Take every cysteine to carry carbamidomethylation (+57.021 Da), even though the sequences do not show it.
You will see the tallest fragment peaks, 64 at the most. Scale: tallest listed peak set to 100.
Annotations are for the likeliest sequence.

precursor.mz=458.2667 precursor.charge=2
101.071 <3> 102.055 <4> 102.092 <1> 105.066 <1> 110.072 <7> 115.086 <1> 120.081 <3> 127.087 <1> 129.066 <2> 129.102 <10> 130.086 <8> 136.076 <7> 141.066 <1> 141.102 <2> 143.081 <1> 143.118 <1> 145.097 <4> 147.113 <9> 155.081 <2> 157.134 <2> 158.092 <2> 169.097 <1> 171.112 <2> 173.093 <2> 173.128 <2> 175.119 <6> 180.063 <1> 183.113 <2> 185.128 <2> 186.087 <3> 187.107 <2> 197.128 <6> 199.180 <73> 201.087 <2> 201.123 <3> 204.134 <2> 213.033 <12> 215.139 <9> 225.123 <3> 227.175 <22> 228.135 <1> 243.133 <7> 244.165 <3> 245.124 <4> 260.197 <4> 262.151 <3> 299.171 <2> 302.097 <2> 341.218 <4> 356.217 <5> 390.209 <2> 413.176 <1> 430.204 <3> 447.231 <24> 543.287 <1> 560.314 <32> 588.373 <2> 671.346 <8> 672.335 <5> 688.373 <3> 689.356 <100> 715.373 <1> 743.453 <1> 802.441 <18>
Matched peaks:
* 175.12 = y1 +R
* 262.15 = y2 +S
* 390.21 = y3 +Q
* 447.23 = y4 +G
* 560.31 = y5 +L
* 689.36 = y6 +E
* 802.44 = y7 +I
* 227.18 = b2 +II
* 356.22 = b3 +E
* 158.09 = y1-NH3
* 245.12 = y2-NH3
* 430.20 = y4-NH3
* 543.29 = y5-NH3
* 671.35 = y6-H2O
* 672.34 = y6-NH3
* 199.18 = a2
* 143.12 = internal LG-CO
* 171.11 = internal LG
* 186.09 = internal GQ
* 215.14 = internal IE-CO
* 225.12 = internal IE-H2O
* 243.13 = internal IE
* 299.17 = internal LGQ
* 101.07 = Q immonium
* 102.06 = E immonium
Sequence: IIELGQSR (0.99)
Modifications: none | Error: +0.3 ppm | Explained intensity: 74% | Bonds covered: 7 of 7 | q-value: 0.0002 | Protein's organism: Danio rerio | Order taken from the database: none

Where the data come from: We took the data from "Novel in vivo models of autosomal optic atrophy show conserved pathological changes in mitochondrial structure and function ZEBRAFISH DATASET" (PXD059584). The sample comes from Danio rerio. The sample: material: larval heads. Peptides were generated by digestion with trypsin. MS/MS acquired on Q Exactive. Processing: isotope clusters collapsed and converted to charge 1; other peaks left as measured.